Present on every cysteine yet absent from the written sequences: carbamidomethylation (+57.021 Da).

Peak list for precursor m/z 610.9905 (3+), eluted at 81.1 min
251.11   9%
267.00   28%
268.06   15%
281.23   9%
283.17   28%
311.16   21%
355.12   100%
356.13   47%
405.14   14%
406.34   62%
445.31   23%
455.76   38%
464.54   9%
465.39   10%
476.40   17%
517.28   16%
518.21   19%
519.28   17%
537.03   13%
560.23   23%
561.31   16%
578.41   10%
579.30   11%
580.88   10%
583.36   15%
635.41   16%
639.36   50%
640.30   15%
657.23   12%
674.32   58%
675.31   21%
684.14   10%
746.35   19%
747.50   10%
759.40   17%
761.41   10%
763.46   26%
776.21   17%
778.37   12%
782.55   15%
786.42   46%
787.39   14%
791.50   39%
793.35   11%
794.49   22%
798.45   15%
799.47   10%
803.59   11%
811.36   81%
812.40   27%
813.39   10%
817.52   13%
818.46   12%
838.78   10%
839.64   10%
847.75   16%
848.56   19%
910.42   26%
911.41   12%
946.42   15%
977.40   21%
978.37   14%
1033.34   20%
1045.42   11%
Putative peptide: K[+8.0142]ISQLGYSCFYIHAK[+8.0142], 99%
Modifications: a heavy SILAC label on K1 and a heavy SILAC label on K15
Theoretical neutral mass: 1829.9469 Da
Error: +1.5 ppm
Share of listed intensity explained: 22%
Bonds covered: 10 of 14
Protein: Probable ATP-dependent RNA helicase DDX6 (DDX6, P26196)
Residues: 353-367
Measured neutral mass: 1829.950 Da
Stretches of unproven order: K1-I2, S3-Q4, I12-H13, A14-K15
Explained peaks:
251.11   9% = ?
267.00   28% = ?
268.06   15% = ?
281.23   9% = ?
283.17   28% = ?
311.16   21% = ?
355.12   100% = ?
356.13   47% = ?
405.14   14% = ?
406.34   62% = ?
445.31   23% = ?
455.76   38% = ?
464.54   9% = ?
465.39   10% = ?
476.40   17% = y4
517.28   16% = y8²⁺
518.21   19% = ?
519.28   17% = ?
537.03   13% = ?
560.23   23% = ?
561.31   16% = ?
578.41   10% = b5
579.30   11% = ?
580.88   10% = ?
583.36   15% = ?
635.41   16% = b6
639.36   50% = y5
640.30   15% = y5 isotope
657.23   12% = ?
674.32   58% = ?
675.31   21% = ?
684.14   10% = y11²⁺
746.35   19% = ?
747.50   10% = ?
759.40   17% = ?
761.41   10% = ?
763.46   26% = ?
776.21   17% = ?
778.37   12% = ?
782.55   15% = ?
786.42   46% = y6
787.39   14% = y6 isotope
791.50   39% = y13²⁺
793.35   11% = ?
794.49   22% = ?
798.45   15% = b7
799.47   10% = ?
803.59   11% = b13²⁺
811.36   81% = ?
812.40   27% = ?
813.39   10% = ?
817.52   13% = ?
818.46   12% = ?
838.78   10% = ?
839.64   10% = ?
847.75   16% = ?
848.56   19% = ?
910.42   26% = ?
911.41   12% = ?
946.42   15% = y7
977.40   21% = ?
978.37   14% = ?
1033.34   20% = y8
1045.42   11% = b9

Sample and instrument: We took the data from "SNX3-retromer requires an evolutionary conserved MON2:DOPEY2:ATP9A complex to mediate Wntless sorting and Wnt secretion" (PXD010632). Derived from Homo sapiens. The sample: strain: RPE-1; material: cell lysate; extract: GFP nanotrap immunoprecipitation; silac channels: GFP (light), GFP-SNX3 (medium), GFP-SNX12 (heavy). Protein cleavage by trypsin. Acquired on LTQ Orbitrap Velos with CID. Fragment m/z values are accurate only to about 0.5.